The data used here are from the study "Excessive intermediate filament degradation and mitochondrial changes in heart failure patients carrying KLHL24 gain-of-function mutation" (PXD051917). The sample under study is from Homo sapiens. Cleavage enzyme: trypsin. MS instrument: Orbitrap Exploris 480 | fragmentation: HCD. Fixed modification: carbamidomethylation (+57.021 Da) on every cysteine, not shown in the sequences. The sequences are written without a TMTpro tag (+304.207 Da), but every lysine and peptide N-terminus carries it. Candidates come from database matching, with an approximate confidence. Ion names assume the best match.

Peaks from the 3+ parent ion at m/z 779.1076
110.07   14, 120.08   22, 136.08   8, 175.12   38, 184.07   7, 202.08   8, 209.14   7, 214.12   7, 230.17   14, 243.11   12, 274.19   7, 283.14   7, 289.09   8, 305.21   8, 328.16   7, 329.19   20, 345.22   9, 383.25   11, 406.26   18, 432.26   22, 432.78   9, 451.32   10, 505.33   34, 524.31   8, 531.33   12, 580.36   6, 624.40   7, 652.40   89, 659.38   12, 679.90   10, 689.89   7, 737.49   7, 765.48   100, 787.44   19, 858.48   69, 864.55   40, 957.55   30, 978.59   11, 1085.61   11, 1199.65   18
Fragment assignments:
imm. F	120.08
y1	175.12
internal NS-H2O	184.07
internal NS	202.08
internal VN	214.12
internal NQ	243.11
y2	274.19
intact tag	305.21
internal AQQ	328.16
y3	345.22
b1	406.26
y4	432.26
b2	505.33
y5	531.33
a3	624.40
b3	652.40
y6	659.38
a4	737.49
b4	765.48
y7	787.44
y8	858.48
b5	864.55
y9	957.55
b6	978.59
y10	1085.61
y11	1199.65
Candidate peptides:
1. TVFLVNSANQVAQQVSAVR (confidence 99%)
Mass error: +1.3 ppm | Share of listed intensity explained: 82% | Bond coverage: 17 of 18 | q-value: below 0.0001 | Organism: Homo sapiens | Order not fixed by the main ion series: S7-A8